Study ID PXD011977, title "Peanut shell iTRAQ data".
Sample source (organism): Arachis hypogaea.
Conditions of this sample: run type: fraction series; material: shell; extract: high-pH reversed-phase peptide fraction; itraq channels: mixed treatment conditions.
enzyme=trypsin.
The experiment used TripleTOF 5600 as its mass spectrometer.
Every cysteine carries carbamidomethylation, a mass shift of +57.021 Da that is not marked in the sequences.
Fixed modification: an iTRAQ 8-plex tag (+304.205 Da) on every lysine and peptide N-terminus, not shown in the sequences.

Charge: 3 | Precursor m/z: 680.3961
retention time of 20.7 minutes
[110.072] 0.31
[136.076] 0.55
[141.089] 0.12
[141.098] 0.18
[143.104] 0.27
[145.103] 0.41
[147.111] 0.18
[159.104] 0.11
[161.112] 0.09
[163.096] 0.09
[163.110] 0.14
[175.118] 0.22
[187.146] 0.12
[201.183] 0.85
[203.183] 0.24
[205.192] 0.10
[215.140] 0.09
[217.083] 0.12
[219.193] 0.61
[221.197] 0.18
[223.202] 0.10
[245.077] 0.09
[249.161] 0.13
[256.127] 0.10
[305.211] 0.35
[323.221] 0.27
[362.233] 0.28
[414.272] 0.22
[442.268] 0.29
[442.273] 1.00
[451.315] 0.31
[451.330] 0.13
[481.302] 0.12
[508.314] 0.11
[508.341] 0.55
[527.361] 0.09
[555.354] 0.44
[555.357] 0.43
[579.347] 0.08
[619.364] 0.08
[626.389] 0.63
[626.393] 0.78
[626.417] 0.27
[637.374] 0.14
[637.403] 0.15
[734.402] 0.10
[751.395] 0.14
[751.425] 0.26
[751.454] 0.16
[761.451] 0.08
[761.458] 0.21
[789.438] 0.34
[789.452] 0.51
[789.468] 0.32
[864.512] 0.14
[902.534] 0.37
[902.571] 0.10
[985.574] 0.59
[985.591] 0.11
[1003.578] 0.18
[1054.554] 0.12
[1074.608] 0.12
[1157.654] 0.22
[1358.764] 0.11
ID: HLAYLTATLNEGK (prob. 0.99)
Mods: only the fixed ones; Monoisotopic mass: 2038.1672 Da; Mass error: -0.4 ppm; Intensity explained: 47%; Observed mass: 2038.166 Da
Annotation: immonium H at 110.072, immonium Y at 136.076, int LT-CO at 187.146, int LT at 215.140, cleaved tag at 305.211, a1 at 414.272, b1 at 442.273, y1 at 451.315, y2 at 508.341, a2 at 527.361, b2 at 555.357, y3-H2O at 619.364, b3 at 626.393, y3 at 637.374, y4-NH3 at 734.402, y4 at 751.425, a4 at 761.458, b4 at 789.452, y5 at 864.512, b5 at 902.534, b6-H2O at 985.574, b6 at 1003.578, b7 at 1074.608, b8-H2O at 1157.654